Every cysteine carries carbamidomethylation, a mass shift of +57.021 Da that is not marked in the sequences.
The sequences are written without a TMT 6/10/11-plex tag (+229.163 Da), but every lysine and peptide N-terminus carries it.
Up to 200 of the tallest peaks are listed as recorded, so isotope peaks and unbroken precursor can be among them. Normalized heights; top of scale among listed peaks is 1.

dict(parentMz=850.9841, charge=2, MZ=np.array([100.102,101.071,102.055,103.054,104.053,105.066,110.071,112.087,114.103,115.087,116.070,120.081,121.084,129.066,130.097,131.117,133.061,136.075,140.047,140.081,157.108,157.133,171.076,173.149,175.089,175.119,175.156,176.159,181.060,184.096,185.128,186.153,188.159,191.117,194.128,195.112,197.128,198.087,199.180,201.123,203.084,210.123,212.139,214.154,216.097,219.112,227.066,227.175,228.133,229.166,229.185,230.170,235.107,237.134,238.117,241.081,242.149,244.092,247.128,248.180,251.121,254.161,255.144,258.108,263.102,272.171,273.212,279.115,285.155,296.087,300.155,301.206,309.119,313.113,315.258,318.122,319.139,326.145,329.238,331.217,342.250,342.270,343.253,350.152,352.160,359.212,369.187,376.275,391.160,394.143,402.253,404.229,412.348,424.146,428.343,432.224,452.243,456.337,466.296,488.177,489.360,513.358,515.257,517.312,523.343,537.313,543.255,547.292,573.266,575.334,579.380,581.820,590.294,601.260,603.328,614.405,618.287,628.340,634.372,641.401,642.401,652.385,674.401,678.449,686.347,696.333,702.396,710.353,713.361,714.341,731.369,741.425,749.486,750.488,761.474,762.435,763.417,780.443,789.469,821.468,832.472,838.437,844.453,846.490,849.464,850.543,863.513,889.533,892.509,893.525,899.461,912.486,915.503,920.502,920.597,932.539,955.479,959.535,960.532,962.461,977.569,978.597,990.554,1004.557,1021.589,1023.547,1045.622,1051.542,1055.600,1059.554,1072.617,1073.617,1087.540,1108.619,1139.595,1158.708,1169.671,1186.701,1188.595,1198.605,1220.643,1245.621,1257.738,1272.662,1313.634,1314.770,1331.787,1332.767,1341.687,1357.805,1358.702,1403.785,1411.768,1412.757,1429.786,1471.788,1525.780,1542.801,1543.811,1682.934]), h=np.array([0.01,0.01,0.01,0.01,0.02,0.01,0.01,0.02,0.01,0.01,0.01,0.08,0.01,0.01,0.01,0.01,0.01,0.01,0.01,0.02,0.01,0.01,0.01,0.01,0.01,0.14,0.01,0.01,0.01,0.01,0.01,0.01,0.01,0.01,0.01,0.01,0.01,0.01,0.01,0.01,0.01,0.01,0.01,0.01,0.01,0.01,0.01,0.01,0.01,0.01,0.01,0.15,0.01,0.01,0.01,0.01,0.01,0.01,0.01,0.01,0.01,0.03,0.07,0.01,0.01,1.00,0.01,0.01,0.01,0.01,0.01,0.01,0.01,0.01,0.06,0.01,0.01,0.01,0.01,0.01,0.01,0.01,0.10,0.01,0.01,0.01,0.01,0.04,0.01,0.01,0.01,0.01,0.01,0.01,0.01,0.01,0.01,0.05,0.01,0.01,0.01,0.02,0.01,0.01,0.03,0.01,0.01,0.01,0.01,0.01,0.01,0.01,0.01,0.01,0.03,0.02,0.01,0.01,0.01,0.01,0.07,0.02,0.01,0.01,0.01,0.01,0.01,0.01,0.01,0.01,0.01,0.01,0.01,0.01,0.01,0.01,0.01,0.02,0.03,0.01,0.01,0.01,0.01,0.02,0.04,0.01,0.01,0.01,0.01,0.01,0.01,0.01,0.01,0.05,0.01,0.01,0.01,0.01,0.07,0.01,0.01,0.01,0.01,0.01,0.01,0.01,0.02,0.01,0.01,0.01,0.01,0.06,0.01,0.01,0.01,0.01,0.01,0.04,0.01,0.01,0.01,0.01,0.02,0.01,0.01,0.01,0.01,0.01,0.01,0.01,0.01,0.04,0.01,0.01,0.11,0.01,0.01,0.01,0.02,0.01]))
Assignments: 272.17 -> y2 | 230.17 -> whole tag | 175.12 -> y1 | 1429.79 -> b12 | 343.25 -> b1 | 120.08 -> Imm-F | 255.14 -> y2-NH3 | 960.53 -> b7 | 642.40 -> b4 | 1073.62 -> b8 | 315.26 -> a1 | 456.34 -> b2 | 1186.70 -> b9 | 789.47 -> b5 | 254.16 -> y2-H2O | 513.36 -> b3 | 846.49 -> b6 | 614.41 -> a4 | 1257.74 -> b10 | 112.09 -> Imm-R-NH3 | 1045.62 -> a8 | 1358.70 -> y13 | 761.47 -> a5 | 932.54 -> a7 | 1245.62 -> y12 | 101.07 -> int. AG-CO | 1412.76 -> b12-NH3 | 244.09 -> int. AGD | 428.34 -> a2 | 157.11 -> y1-H2O | 121.08 -> Imm-F iso1 | 1059.55 -> y10 | 1158.71 -> a9 | 1411.77 -> b12-H2O | 1314.77 -> b11 | 391.16 -> int. GEFG | 242.15 -> int. IAG | 319.14 -> int. FGN | 285.16 -> int. GNL | 1169.67 -> b9-NH3 | 432.22 -> int. FGNL | 912.49 -> y9 | 1055.60 -> b8-H2O | 369.19 -> y3-H2O | 1188.60 -> y11 | 515.26 -> y5 | 129.07 -> int. AG | 199.18 -> int. LI-CO | 838.44 -> y8-NH3 | 185.13 -> int. IA | 741.43 -> y7 | 157.13 -> int. IA-CO | 102.06 -> Imm-E | 628.34 -> y6 | 227.18 -> int. LI | 228.13 -> int. NL | 300.16 -> int. LGE | 1341.69 -> y13-NH3
Candidate peptides: {"ILGEFGNLIAGDPR": "99%"}
Modified residues: only the fixed ones
Calculated monoisotopic mass: 1699.9460 Da
Precursor error: +4.5 ppm
Bonds covered: 13 of 13
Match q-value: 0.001
Taxon: Nematostella vectensis
Measured neutral mass: 1699.954 Da
Cleavage: one end was not made by the enzyme

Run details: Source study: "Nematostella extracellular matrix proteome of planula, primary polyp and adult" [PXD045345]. Sample from Nematostella vectensis. Experimental condition: material: decellularized mesoglea (extracellular matrix). Proteins were subjected to digestion with trypsin. Data were collected on Q Exactive.